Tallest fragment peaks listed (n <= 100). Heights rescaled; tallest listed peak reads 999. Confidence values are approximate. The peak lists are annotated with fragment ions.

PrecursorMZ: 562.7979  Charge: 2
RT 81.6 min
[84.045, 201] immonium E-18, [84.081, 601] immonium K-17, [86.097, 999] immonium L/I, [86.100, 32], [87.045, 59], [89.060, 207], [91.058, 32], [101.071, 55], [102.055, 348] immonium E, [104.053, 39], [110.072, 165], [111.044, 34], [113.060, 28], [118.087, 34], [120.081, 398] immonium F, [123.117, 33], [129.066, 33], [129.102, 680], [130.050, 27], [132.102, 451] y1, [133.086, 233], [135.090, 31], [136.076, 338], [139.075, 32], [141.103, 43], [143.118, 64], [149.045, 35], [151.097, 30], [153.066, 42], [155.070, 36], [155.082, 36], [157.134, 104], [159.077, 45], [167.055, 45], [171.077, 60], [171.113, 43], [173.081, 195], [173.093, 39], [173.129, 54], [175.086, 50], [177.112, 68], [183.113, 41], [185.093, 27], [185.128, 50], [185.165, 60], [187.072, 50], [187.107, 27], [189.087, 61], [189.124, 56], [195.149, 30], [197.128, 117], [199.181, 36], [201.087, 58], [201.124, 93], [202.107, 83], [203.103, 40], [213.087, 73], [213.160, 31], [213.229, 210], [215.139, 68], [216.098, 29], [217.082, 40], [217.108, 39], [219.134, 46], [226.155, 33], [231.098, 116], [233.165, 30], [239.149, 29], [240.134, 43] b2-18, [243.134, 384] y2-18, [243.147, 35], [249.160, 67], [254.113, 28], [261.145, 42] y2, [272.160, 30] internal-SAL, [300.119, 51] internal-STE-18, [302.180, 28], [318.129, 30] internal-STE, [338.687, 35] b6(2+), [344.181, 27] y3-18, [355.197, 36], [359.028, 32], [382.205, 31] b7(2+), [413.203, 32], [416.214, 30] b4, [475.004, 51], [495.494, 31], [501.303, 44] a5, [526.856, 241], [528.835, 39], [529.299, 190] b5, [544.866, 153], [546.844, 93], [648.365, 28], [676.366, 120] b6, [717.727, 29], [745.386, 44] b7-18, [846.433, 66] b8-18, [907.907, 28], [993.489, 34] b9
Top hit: KESALFSTEL
Certainty: high, 99%
Calculated mass: 1123.5761 Da
Error: +4.6 ppm
Explained intensity: 43%
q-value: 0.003
Species: Homo sapiens

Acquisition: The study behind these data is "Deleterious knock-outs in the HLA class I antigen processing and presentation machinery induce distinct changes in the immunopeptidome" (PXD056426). This sample is of Homo sapiens origin. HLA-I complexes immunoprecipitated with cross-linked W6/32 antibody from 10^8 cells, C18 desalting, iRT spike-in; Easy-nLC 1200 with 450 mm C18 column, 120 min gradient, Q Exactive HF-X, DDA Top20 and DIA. Recorded for this sample: strain: HAP1; material: cultured cells; extract: HLA class I immunopeptides (W6/32 immunoprecipitation). Which protease was used? None; the peptides were measured undigested. For these spectra the fragmentation method was HCD.